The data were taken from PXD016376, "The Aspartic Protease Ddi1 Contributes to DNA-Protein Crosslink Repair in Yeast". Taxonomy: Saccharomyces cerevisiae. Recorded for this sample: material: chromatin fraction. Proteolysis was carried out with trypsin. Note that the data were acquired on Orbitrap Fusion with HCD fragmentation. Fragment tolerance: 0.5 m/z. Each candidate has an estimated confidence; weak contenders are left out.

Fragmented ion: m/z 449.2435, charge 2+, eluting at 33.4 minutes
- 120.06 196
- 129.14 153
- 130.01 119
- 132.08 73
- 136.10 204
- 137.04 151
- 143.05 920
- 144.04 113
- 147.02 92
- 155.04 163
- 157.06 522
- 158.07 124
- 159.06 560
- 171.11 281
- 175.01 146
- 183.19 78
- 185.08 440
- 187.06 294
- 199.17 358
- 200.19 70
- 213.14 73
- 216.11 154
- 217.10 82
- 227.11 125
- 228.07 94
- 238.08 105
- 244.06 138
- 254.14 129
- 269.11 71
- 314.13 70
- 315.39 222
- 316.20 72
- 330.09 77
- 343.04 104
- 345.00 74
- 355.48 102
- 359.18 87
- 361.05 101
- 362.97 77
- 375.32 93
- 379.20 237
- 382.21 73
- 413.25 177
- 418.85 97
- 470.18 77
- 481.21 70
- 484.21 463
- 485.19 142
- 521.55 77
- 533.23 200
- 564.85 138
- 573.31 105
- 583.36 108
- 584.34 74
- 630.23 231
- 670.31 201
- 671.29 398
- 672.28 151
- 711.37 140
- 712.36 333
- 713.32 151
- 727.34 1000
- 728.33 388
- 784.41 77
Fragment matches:
a2	143.05
immonium W	159.06
b2	171.11
y1	185.08
b3	228.07
y2	314.13
y3	413.25
y4	484.21
y5	670.31
y6	727.34
y6 isotope	728.33
Peptide: AVGWAVER(+10) 99%
Formula: C34[13C]6H62N8[15N]4O11 | Monoisotopic mass: 896.4744 Da | Explained intensity: 38% | Species: Saccharomyces cerevisiae | Neutral mass: 896.472 Da | Stretches of unproven order: A1-V2